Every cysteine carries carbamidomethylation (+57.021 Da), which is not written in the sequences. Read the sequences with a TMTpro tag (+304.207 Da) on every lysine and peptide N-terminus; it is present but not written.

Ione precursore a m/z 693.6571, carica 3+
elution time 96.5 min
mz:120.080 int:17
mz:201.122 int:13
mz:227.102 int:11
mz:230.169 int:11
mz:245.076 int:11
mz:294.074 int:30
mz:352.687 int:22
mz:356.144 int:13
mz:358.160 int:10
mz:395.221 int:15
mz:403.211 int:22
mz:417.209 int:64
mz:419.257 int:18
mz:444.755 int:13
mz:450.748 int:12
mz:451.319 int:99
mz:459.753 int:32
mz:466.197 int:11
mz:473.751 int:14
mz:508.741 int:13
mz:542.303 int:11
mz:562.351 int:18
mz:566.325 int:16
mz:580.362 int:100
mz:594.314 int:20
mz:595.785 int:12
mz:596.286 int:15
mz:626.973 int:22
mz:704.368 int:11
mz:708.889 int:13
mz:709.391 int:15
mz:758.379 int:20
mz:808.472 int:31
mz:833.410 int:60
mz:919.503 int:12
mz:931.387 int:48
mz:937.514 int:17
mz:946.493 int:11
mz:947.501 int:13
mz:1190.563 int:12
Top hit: NFS[Phospho]S[Phospho]EIEDLEK, probability 99%
Modifications: phosphorylation on S3 and phosphorylation on S4
Formula: C72[13C]14H139N15[15N]4O35P2
Precursor error: -0.6 ppm
Intensity explained: 43%
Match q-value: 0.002
Protein match: Mesoderm induction early response protein 3 (MIER3, Q7Z3K6)
Residues: 50-60
Protein's organism: Homo sapiens
Peak annotations: 580.362 [y2] | 451.319 [y1] | 931.387 [b5-H3PO4] | 808.472 [y4] | 419.257 [b1] | 562.351 [y2-H2O] | 120.080 [immonium F] | 937.514 [y5] | 566.325 [b2] | 919.503 [y5-H2O] | 245.076 [int(ED)] | 358.160 [int(IED)]

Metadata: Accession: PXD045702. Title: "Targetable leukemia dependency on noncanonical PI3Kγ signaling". The sample comes from Homo sapiens. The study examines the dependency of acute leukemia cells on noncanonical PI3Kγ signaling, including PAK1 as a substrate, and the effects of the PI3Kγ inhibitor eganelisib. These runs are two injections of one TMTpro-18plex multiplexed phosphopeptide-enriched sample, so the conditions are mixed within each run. Conditions of this sample: extract: phosphopeptide enrichment (Fe-NTA). Enzyme used for proteolysis: trypsin. Tandem mass spectra were obtained on Orbitrap Fusion Lumos by means of HCD fragmentation.